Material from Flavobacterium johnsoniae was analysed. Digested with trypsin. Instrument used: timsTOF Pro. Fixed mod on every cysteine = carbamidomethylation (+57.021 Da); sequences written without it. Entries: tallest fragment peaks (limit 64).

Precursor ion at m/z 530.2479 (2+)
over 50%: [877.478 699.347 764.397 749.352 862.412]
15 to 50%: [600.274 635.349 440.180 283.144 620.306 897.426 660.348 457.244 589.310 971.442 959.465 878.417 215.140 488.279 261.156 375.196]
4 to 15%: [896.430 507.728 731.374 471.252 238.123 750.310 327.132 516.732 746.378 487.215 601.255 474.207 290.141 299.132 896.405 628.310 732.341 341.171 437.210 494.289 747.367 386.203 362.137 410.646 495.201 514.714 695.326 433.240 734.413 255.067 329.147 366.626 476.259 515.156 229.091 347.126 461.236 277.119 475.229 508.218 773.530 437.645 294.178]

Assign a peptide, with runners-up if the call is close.
YFEYYFK
Confidence: almost certain

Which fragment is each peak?
283.144 = a2, 294.178 = y2, 440.180 = b3, 457.244 = y3, 620.306 = y4, 749.352 = y5, 878.417 = y6-H2O, 896.430 = y6
Looks chimeric with: TPYVYFDR [z=2] - 437.210 = y3, 461.236 = b4, 600.274 = y4, 699.347 = y5, 862.412 = y6, 959.465 = y7